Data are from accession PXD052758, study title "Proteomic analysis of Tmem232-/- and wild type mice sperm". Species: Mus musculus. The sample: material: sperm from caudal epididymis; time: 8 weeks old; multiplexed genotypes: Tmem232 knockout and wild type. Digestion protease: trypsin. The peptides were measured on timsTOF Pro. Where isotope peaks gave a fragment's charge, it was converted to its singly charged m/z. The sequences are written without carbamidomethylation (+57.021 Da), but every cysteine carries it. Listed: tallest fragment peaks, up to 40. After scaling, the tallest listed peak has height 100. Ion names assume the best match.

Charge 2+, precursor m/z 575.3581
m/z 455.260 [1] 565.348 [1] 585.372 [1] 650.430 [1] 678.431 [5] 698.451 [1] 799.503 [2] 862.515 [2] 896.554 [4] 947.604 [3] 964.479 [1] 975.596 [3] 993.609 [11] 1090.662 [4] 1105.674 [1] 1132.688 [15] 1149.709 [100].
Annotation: 455.260: y4-NH3, 565.348: b5, 585.372: y5, 650.430: a6, 678.431: b6, 698.451: y6, 799.503: y7, 862.515: b8, 896.554: y8, 947.604: a9, 975.596: b9, 993.609: y9, 1149.709: p
Proposed peptide: RPPTILPSLR, probability 99%
PTMs: none; Chemical formula: C52H92N16O13; Calculated mass: 1148.7030 Da; Explained intensity: 86%; Bond coverage: 8 of 9; Organism: Mus musculus; Neutral mass: 1148.702 Da; Order not fixed by the main ion series: P7-S8